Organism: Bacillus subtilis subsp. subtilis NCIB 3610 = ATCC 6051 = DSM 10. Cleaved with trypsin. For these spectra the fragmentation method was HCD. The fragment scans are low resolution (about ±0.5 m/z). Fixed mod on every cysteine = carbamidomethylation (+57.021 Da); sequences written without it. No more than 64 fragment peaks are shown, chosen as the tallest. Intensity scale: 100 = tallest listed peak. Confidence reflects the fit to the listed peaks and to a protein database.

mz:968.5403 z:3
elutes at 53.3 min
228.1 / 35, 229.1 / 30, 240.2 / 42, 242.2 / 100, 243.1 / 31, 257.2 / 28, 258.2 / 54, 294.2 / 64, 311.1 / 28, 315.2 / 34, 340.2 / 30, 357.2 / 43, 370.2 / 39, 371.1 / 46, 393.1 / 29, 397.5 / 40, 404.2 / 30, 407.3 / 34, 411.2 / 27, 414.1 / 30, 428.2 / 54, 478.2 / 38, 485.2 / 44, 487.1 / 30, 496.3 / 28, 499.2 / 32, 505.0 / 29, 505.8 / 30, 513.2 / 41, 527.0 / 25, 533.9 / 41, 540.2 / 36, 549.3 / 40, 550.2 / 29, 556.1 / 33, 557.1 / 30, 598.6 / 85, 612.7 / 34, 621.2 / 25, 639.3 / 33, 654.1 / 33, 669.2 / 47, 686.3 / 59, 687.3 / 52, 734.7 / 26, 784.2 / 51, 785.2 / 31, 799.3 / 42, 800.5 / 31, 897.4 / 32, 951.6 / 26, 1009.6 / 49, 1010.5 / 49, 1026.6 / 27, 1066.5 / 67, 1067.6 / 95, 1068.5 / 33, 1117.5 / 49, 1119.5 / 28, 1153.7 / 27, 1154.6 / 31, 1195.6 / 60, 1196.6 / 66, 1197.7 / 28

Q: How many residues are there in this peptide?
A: 26 amino acid residues.

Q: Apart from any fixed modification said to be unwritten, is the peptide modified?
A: No, nothing to report.

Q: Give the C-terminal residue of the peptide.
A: K, lysine.

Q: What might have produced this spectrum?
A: IKQEVADLQQSINLQEGPLLHAALFK
How sure: 0.99
Alternatives: nothing close

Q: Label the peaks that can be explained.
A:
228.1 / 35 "?", 229.1 / 30 "?", 240.2 / 42 "?", 242.2 / 100 "b2", 243.1 / 31 "?", 257.2 / 28 "?", 258.2 / 54 "?", 294.2 / 64 "y2", 311.1 / 28 "?", 315.2 / 34 "?", 340.2 / 30 "?", 357.2 / 43 "?", 370.2 / 39 "b3", 371.1 / 46 "?", 393.1 / 29 "b7 2+", 397.5 / 40 "?", 404.2 / 30 "?", 407.3 / 34 "y3", 411.2 / 27 "?", 414.1 / 30 "?", 428.2 / 54 "?", 478.2 / 38 "y4", 485.2 / 44 "?", 487.1 / 30 "?", 496.3 / 28 "?", 499.2 / 32 "b4", 505.0 / 29 "?", 505.8 / 30 "?", 513.2 / 41 "b9 2+", 527.0 / 25 "?", 533.9 / 41 "?", 540.2 / 36 "?", 549.3 / 40 "y5", 550.2 / 29 "?", 556.1 / 33 "?", 557.1 / 30 "?", 598.6 / 85 "?", 612.7 / 34 "?", 621.2 / 25 "b11 2+ or y17-H2O 3+", 639.3 / 33 "?", 654.1 / 33 "?", 669.2 / 47 "b6", 686.3 / 59 "y6", 687.3 / 52 "?", 734.7 / 26 "b13 2+", 784.2 / 51 "b7", 785.2 / 31 "b7 isotope", 799.3 / 42 "y7", 800.5 / 31 "?", 897.4 / 32 "b8", 951.6 / 26 "?", 1009.6 / 49 "y9", 1010.5 / 49 "?", 1026.6 / 27 "?", 1066.5 / 67 "y10", 1067.6 / 95 "?", 1068.5 / 33 "?", 1117.5 / 49 "?", 1119.5 / 28 "?", 1153.7 / 27 "y21 2+ or b10", 1154.6 / 31 "?", 1195.6 / 60 "y11", 1196.6 / 66 "?", 1197.7 / 28 "?"

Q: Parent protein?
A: Plipastatin synthase subunit C (ppsC, P39847), residues 2182 to 2207.

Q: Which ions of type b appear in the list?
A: b2, b3, b4, b6, b7, b8, b9 and b13.

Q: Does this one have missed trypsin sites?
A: Missed sites: 1, after K2.

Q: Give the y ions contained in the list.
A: y2, y3, y4, y5, y6, y7, y9, y10 and y11.